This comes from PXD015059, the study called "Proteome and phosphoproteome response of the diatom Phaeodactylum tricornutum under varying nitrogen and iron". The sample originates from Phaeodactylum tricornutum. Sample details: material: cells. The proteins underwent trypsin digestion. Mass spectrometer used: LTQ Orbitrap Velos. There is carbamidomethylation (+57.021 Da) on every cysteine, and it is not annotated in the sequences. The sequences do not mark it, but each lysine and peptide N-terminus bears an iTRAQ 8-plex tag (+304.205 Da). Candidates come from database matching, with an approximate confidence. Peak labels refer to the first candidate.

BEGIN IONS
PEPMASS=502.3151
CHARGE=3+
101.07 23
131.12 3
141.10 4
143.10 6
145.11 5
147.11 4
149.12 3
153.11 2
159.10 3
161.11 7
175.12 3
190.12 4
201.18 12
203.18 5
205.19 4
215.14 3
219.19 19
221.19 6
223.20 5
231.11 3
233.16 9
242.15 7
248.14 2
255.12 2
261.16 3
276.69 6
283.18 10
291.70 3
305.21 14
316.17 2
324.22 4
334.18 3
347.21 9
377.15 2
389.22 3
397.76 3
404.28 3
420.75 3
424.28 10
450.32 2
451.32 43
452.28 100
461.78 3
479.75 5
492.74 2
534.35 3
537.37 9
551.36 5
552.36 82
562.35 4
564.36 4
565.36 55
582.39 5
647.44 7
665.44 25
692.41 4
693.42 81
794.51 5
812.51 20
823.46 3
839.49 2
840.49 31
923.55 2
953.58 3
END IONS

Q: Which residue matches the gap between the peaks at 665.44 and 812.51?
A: The distance between the peaks is 147.07, which fits the residue mass of phenylalanine (F), 147.07.

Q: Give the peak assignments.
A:
451.32 y(1)+
552.36 y(2)+
276.69 y(2)++
665.44 y(3)+
812.51 y(4)+
452.28 b(1)+
565.36 b(2)+
693.42 b(3)+
840.49 b(4)+
534.35 y(2)-H2O+
647.44 y(3)-H2O+
324.22 y(3)-H2O++
794.51 y(4)-H2O+
397.76 y(4)-H2O++
923.55 y(5)-NH3+
461.78 y(5)-H2O++
823.46 b(4)-NH3+
424.28 a(1)+
537.37 a(2)+
215.14 LT internal
233.16 FL-CO internal
242.15 IQ internal
261.16 FL internal
389.22 IQF internal
101.07 Imm-Q
305.21 cleaved tag

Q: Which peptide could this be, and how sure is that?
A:
* FIQFLTK (prob. 99%)

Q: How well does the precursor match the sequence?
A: m/z calculated: 502.3164. Resulting error: -2.6 ppm.

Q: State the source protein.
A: Protein transport protein SEC23 (PTTT1_LOCUS1676, A0A8J9RXX2), residues 153 to 159.

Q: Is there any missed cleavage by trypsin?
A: None present.

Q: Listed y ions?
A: y1, y2, y3 and y4.